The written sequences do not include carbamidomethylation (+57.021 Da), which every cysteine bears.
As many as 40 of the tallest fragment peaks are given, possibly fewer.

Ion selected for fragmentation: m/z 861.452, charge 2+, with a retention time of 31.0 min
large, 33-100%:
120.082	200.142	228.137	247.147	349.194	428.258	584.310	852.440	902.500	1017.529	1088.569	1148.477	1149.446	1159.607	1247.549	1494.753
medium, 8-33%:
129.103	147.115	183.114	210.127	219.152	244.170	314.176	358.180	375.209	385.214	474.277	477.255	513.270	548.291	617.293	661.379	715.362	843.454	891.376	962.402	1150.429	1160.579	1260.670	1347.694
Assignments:
  147.115 y1
  902.500 y8
  1017.529 y9
  1088.569 y10
  1159.607 y11
  1260.670 y12
  1347.694 y13
  1494.753 y14
  228.137 b2
  375.209 b3
  129.103 y1-H2O
  210.127 b2-H2O
  358.180 b3-NH3
  617.293 b6-NH3
  200.142 a2
  852.440 precursor-H2O^2
  219.152 int. VF-CO
  247.147 int. VF
  120.082 imm F
Possible peptides: {"QVFSTAADGQTQVEIK": 0.90}
Molecular formula: C74H120N20O27
Share of listed intensity explained: 51%
Bonds covered: 8 of 15
Protein's organism: Homo sapiens
Measured neutral mass: 1720.889 Da
Cleavage: one end was not made by the enzyme
Order not shown by the fragments: Q1-V2, G9-I15

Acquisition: This one is from Homo sapiens. Recorded for this sample: strain: HK-2; material: cells; treatment: sodium oxalate. The proteins had been digested by trypsin. Precursors were fragmented using HCD; instrument: Q Exactive.